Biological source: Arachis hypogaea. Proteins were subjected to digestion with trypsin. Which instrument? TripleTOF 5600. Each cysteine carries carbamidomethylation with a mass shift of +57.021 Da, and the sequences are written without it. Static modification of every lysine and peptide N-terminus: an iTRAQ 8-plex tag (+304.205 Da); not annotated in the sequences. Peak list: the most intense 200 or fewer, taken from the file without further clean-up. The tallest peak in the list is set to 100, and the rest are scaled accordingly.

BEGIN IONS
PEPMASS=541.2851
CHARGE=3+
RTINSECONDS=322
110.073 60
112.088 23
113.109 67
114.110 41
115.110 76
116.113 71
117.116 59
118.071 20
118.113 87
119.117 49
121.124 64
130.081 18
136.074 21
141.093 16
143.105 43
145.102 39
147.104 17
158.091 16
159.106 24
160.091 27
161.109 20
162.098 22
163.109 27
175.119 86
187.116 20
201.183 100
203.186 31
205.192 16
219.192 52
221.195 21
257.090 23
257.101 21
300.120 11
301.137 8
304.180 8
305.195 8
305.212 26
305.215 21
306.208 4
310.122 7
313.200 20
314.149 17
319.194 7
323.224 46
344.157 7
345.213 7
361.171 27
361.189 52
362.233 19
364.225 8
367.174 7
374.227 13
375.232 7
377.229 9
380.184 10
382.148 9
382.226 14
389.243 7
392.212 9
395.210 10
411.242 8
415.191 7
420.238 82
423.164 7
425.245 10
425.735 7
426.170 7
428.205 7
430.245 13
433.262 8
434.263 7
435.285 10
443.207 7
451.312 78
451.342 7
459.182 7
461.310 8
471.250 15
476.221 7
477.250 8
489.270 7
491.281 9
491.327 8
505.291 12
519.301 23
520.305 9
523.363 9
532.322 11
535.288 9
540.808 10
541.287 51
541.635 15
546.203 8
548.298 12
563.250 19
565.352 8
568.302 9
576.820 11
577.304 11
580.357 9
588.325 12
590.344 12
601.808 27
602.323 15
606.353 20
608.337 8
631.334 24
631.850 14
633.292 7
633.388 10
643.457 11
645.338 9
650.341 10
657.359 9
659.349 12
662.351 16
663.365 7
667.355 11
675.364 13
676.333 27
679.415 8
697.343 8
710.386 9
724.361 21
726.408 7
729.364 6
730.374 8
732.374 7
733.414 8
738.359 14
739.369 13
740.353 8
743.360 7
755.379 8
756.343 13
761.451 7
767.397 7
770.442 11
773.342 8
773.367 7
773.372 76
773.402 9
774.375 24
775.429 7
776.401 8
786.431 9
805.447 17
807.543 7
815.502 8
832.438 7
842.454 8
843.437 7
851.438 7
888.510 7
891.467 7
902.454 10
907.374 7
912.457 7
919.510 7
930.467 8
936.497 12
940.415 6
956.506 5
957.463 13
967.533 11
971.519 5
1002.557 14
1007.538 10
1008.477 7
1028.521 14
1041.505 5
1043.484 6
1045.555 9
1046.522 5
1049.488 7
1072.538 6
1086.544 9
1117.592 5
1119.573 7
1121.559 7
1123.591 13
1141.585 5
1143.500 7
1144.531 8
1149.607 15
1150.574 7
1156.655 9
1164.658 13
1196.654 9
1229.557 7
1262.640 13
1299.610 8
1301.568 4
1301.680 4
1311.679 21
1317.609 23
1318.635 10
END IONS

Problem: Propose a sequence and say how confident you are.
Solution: DVSSRPLSDADR
Estimated confidence: 0.99
Other candidates: nothing close

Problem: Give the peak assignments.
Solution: reporter ion (118.113), y1 (175.119), b1 (420.238), reporter ion (115.110), y7 (773.372), reporter ion (116.113), reporter ion (113.109), reporter ion (117.116), y3 (361.189), prec+++ (541.287), reporter ion (119.117), reporter ion (114.110), y11++ (601.808), y6 (676.333), whole tag (305.212), y7 isotope (774.375), b9++ (631.334), b2 (519.301), immonium R-NH3 (112.088), b11++ (724.361), y5 (563.250), y1-NH3 (158.091), b4-H2O (675.364), y7-NH3 (756.343), b3-H2O (588.325), b5++ (425.245), prec-H2O+++ (535.288), b2 isotope (520.305), y7-H2O (755.379), y5-NH3 (546.203), b5-NH3 (832.438), y3-NH3 (344.157), y4-NH3 (459.182), y8-NH3 (912.457)